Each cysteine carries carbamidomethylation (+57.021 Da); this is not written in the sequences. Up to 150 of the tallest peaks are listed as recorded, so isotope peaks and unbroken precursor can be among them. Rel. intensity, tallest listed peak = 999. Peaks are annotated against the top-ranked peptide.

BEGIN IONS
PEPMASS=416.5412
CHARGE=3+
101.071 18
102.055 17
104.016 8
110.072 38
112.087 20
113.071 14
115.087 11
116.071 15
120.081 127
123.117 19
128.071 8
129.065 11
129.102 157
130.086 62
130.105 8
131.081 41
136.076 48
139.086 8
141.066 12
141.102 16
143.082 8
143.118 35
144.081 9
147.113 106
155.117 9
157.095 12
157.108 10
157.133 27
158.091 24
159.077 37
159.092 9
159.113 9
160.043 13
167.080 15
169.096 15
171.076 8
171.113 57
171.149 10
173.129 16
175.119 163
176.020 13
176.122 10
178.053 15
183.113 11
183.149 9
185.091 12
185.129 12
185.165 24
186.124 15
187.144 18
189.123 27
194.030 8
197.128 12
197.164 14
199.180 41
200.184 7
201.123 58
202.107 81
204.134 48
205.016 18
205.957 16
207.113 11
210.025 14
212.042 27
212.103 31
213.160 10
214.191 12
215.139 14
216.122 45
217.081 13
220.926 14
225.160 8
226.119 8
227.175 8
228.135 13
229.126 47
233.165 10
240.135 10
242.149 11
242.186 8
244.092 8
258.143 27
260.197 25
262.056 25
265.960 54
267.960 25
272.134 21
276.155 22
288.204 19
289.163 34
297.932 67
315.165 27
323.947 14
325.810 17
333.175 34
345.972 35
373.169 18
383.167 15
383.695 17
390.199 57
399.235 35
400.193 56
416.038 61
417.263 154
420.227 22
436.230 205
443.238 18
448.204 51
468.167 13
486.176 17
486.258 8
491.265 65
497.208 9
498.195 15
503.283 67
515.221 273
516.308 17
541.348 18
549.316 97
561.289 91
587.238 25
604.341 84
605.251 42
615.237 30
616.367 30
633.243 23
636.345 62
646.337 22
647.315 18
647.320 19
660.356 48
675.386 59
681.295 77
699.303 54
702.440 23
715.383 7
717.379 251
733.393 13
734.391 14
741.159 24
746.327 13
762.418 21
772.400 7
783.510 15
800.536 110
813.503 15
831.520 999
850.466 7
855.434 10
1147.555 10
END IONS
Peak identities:
101.071,imm Q
112.087,imm R-17
120.081,imm F
157.108,y1-18
158.091,y1-17
175.119,y1
176.122,y1 isotope
272.134,y2-17
289.163,y2
383.167,b3-17
400.193,b3
436.230,y3
497.208,b4-18
498.195,b4-17
515.221,b4
549.316,y4
636.345,y5
681.295,b6-18
699.303,b6
715.383,y6-18
733.393,y6
Proposed peptide: RQDDPSLFNR, probability 0.99
Formula: C52H82N18O18
Precursor error: -2.9 ppm
Bond coverage: 7 of 9
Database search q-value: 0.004
Observed mass: 1246.602 Da
Cleavage: one end was not made by the enzyme
Order taken from the database: R1-D3

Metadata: Proteins were subjected to digestion with trypsin. Where isotope peaks gave a fragment's charge, it was converted to its singly charged m/z.